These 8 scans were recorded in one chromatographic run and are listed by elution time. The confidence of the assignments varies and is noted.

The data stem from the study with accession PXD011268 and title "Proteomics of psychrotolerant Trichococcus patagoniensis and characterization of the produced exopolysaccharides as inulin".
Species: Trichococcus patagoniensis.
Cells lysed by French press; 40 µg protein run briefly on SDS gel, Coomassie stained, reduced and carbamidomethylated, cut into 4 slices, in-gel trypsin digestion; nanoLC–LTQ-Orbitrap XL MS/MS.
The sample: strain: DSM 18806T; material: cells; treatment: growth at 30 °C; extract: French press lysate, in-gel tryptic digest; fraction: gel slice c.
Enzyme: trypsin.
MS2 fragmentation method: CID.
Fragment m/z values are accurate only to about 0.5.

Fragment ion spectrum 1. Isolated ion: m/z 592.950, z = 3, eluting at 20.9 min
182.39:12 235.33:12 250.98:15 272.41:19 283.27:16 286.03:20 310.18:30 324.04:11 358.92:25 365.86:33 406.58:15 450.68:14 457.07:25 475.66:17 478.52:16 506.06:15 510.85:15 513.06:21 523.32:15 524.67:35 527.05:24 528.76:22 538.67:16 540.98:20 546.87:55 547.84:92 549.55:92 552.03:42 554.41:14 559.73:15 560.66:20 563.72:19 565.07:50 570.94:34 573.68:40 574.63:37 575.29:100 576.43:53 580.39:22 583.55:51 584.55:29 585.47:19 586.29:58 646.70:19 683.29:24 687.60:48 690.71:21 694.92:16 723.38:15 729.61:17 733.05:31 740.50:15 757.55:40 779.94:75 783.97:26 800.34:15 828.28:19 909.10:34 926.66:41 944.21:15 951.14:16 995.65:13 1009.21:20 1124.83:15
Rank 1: no reliable match
Measured neutral mass: 1775.828 Da

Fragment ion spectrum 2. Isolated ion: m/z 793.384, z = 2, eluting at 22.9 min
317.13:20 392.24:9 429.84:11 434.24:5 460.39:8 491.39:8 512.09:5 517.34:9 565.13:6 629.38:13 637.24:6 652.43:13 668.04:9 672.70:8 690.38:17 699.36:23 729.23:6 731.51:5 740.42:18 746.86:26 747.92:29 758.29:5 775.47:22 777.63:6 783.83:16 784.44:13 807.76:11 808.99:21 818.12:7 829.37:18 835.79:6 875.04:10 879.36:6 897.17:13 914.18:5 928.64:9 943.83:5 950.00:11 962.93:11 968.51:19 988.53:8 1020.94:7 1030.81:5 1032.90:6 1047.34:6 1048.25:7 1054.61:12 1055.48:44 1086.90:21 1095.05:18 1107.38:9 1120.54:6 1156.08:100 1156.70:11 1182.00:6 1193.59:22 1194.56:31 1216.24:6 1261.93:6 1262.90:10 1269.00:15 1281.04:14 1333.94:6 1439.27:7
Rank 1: TSQITSAM(+15.99)QMVSASK
Estimated confidence: 0.75
Close rivals: TSQITSAMQM(+15.99)VSASK (confidence 0.25)
Too few site-determining ions to place the modification firmly.
Protein match: ATP synthase gamma chain (atpG, A0A2T5IN58)
Measured neutral mass: 1584.753 Da
Fragment ions, taking the likeliest candidate:
b3: 317.13
y4: 392.24
y5: 491.39
y13^2: 699.36
precursor-H2O^2: 784.44
y8-H2O: 879.36
y8: 897.17
y9: 968.51
y10: 1055.48
y11: 1156.08
b11: 1194.56

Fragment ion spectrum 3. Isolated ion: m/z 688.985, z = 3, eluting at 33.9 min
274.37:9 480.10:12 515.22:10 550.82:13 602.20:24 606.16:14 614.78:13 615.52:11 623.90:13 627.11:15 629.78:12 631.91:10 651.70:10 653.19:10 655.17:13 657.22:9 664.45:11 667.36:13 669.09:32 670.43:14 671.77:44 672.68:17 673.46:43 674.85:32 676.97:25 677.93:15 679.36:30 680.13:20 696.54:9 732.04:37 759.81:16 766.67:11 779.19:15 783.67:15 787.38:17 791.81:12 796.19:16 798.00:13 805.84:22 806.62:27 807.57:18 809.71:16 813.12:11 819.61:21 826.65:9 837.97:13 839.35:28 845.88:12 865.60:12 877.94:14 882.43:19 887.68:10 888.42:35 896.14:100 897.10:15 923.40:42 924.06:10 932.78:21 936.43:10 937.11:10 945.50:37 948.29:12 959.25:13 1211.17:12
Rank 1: unknown
Measured neutral mass: 2063.933 Da

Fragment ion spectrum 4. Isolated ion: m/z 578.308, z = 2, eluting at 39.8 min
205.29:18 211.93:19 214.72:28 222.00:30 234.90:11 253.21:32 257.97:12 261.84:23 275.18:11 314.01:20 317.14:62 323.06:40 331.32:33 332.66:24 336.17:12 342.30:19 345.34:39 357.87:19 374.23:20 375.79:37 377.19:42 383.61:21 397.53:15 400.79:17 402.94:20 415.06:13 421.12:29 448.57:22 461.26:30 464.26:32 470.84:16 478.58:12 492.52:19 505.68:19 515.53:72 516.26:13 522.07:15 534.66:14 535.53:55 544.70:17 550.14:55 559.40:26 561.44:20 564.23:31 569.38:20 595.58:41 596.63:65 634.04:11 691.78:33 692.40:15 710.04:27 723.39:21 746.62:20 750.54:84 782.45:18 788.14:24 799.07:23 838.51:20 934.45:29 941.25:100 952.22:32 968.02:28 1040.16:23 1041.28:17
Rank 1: not identified
Measured neutral mass: 1154.601 Da

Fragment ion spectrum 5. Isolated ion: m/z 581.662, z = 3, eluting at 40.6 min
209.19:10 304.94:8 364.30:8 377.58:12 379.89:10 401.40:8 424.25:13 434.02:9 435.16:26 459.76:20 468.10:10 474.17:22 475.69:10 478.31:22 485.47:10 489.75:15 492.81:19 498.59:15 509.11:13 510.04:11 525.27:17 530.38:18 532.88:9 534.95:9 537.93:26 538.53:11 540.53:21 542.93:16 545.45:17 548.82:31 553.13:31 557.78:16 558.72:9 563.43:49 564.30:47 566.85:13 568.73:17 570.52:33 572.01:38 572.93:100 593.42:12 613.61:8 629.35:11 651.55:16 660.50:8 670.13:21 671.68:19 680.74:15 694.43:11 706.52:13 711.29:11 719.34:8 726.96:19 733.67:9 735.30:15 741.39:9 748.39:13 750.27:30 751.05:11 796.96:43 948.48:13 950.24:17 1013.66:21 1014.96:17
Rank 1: unassigned
Measured neutral mass: 1741.964 Da

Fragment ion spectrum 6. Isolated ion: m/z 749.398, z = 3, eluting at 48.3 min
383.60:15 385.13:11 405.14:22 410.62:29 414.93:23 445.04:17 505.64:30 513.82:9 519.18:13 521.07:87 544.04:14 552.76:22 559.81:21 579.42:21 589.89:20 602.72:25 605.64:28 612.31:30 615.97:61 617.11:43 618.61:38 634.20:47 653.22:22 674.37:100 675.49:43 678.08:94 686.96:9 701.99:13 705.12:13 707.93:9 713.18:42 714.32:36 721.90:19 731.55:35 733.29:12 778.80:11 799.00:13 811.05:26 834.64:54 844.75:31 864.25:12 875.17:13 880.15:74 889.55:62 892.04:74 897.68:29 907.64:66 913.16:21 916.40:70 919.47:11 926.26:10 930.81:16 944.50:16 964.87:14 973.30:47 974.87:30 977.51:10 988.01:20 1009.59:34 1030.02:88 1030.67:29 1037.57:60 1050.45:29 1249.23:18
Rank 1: not identified
Measured neutral mass: 2245.172 Da

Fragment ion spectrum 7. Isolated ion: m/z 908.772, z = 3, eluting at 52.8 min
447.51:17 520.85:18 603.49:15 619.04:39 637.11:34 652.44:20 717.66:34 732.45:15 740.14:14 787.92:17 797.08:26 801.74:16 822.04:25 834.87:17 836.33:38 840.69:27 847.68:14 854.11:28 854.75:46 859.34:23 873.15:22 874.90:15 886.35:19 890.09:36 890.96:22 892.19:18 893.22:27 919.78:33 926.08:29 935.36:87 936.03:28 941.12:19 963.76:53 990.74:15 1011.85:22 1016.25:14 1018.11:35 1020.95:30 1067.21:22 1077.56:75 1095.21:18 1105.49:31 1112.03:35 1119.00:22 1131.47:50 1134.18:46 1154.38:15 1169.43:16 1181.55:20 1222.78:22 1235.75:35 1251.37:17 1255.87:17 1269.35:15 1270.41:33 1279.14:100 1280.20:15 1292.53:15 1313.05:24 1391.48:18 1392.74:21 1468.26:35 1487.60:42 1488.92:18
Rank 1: no confident match
Measured neutral mass: 2723.294 Da

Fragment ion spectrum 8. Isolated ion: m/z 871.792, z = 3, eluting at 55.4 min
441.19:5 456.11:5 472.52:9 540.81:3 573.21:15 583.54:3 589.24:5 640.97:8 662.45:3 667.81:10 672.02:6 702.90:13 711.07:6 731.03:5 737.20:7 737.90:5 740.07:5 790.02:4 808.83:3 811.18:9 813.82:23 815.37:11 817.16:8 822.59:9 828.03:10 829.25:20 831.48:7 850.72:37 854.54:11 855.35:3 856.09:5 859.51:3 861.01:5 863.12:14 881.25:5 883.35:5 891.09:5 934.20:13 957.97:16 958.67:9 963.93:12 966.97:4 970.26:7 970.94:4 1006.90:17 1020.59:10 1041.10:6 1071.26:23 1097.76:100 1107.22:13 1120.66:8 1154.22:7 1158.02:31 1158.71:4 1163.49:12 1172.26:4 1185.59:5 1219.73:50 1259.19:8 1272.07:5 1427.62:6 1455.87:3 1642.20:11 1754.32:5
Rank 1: ILFLDEPAAGMNPQETAELTALIR
Estimated confidence: 0.90
Modifications: none
Elemental formula: C116H189N29O37S
Calculated monoisotopic mass: 2612.3520 Da
Bonds covered: 9 of 23
Protein match: Amino acid/amide ABC transporter ATP-binding protein 1 (HAAT family) (C8U37_106106, A0A2T5IMC4)
Measured neutral mass: 2612.354 Da
Fragment ions:
y5: 573.21
y12-H2O^2: 662.45
y7: 815.37
y15^2: 822.59
y19^2: 1006.90
b20^2: 1071.26
b21-H2O^2: 1097.76
b21^2: 1107.22
y21^2: 1120.66
b22^2: 1163.49
b23^2: 1219.73